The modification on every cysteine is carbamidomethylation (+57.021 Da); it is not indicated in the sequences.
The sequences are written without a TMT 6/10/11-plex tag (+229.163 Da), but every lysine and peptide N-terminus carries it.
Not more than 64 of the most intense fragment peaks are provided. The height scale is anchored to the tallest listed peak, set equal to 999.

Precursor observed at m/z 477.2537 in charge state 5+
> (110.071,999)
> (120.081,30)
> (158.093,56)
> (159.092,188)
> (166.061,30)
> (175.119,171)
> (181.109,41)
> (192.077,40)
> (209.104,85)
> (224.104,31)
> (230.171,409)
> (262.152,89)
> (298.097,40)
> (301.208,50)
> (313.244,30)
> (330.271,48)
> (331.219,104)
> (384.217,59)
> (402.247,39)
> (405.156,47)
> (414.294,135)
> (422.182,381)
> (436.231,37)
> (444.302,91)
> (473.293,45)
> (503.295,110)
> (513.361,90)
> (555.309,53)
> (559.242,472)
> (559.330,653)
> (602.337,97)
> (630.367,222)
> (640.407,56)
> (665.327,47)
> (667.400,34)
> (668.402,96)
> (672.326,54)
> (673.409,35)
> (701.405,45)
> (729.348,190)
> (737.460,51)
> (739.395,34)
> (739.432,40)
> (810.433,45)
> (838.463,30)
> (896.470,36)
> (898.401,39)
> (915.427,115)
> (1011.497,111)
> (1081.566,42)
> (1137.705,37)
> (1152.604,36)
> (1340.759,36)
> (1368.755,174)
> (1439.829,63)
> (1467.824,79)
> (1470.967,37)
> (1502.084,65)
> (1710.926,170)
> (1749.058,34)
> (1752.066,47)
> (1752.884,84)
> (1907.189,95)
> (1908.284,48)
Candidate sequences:
#1 TLDAHEDKVWGLHCSR | high, 99%
Modifications: only the fixed ones
Precursor mass error: +0.2 ppm
Share of listed intensity explained: 77%
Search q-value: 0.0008
Protein: Transducin beta-like protein 3 (TBL3, Q12788)
Location: 600-615
Measured neutral mass: 2381.232 Da
Annotation: 175.12 y(1); 262.15 y(2); 422.18 y(3); 559.24 y(4); 672.33 y(5); 729.35 y(6); 915.43 y(7); 1752.88 y(12); 331.22 b(1); 444.30 b(2); 559.33 b(3); 630.37 b(4); 384.22 b(5)^2; 896.47 b(6); 1011.50 b(7); 1368.76 b(8); 1467.82 b(9); 1710.93 b(11); 158.09 y(1)-NH3; 405.16 y(3)-NH3; 898.40 y(7)-NH3; 1340.76 a(8); 1439.83 a(9); 181.11 internal-AH-CO; 209.10 internal-AH; 298.10 internal-HC; 473.29 internal-DK; 602.34 internal-EDK; 701.41 internal-EDKV; 739.40 internal-HEDK; 110.07 Imm-H; 159.09 Imm-W; 230.17 cleaved tag

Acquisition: The material is from Homo sapiens. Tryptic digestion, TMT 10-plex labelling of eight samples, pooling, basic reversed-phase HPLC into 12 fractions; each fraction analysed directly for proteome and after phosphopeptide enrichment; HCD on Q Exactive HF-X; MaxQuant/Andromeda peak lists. Sample conditions: strain: iPSC line with NKX2-1 GFP and SFTPC tdTomato reporters; material: iPSC-derived alveolar epithelial type 2 cells; genotype: doxycycline-inducible KRAS G12D in AAVS1; extract: whole proteome; tmt mix: doxycycline vs vehicle. Digestion protease: trypsin. Data were collected on Q Exactive HF-X. The peak lists were processed by MaxQuant, which moves fragments of known charge to their 1+ m/z.